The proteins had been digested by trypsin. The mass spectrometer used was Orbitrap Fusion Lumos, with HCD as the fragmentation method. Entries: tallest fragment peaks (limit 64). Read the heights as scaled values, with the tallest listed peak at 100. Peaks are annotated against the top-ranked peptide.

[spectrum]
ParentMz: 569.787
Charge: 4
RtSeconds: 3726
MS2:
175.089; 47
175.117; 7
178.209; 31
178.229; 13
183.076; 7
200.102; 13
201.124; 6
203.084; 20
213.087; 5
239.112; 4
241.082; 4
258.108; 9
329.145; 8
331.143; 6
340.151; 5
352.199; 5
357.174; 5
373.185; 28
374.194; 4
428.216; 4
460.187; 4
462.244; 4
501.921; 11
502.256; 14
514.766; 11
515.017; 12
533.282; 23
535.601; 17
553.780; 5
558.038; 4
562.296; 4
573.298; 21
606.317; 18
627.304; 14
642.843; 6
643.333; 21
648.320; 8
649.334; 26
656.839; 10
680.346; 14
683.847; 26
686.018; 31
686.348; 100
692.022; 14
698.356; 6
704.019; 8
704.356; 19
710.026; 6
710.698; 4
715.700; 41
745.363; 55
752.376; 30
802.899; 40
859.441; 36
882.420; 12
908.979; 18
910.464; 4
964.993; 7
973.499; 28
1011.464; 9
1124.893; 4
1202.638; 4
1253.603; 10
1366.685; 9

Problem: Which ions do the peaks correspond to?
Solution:
  175.117 y1+ +R
  462.244 y3+ +WT
  533.282 y4+ +A
  745.363 y6+ +PD
  373.185 y6++
  882.420 y7+ +H
  1011.464 y8+ +E
  1253.603 y9+ +K[+114.0429]
  627.304 y9++
  1366.685 y10+ +L
  683.847 y10++
  752.376 y11++ +H
  501.921 y11+++
  802.899 y12++ +T
  535.601 y12+++
  859.441 y13++ +L
  573.298 y13+++
  908.979 y14++ +V
  606.317 y14+++
  973.499 y15++ +E
  649.334 y15+++
  692.022 y16+++ +Q
  715.700 y17+++ +A
  203.084 b2+ +MA
  331.143 b3+ +Q
  460.187 b4+ +E
  964.993 y15-NH3++
  175.089 a2+
  200.102 int(AQ)
  213.087 int(PD)
  239.112 int(TH)
  258.108 int(QE)
  329.145 int(AQE)
  352.199 int(LTH)
  357.174 int(QEV)
  428.216 int(AQEV)
  502.256 y11+++ isotope

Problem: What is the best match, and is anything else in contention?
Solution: MAQEVLTHLK[+114.0429]EHPDAWTR 0.99

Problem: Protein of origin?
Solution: Exportin-1 (XPO1, O14980), residues 45 to 62.